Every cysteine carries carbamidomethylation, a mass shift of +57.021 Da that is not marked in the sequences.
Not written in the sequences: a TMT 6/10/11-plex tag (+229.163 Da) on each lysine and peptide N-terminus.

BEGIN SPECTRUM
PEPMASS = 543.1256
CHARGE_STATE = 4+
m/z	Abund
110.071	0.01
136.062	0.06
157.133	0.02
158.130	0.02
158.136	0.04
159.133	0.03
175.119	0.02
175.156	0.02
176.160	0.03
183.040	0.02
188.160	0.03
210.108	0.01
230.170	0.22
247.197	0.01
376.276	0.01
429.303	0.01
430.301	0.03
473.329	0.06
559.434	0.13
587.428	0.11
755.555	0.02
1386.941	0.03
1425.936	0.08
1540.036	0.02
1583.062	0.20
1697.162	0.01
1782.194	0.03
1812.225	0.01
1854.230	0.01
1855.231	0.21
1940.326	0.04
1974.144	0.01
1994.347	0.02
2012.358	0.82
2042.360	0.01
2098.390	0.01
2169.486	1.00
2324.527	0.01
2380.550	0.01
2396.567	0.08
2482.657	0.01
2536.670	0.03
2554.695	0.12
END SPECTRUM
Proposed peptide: KPVGAAKKPK [good]
Mods: only the fixed ones
Formula: C87[13C]20H186N19[15N]5O21
Intensity explained: 49%
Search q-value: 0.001
From protein: Histone H1.2 (H1-2, P16403)
Taxon: Homo sapiens
Neutral mass: 2168.473 Da
Assigned peaks: 376.28 [y1]; 473.33 [y2]; 1386.94 [y7]; 1583.06 [y9]; 587.43 [b1]; 1697.16 [b8]; 559.43 [a1]; 755.56 [a3]; 2169.49 [p]; 230.17 [cleaved tag]

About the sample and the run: Sample organism: Homo sapiens. The sample: strain: SPC2 induced pluripotent stem cell line; material: iPSC-derived alveolar epithelial type 2 cells; time: day 113 of differentiation; medium: CK+DCI medium, 3D Matrigel alveolospheres. Proteins were proteolysed with trypsin. Acquisition was done on Q Exactive HF-X. Multiply charged fragments may be listed at their singly charged m/z, since the data were charge-deconvoluted.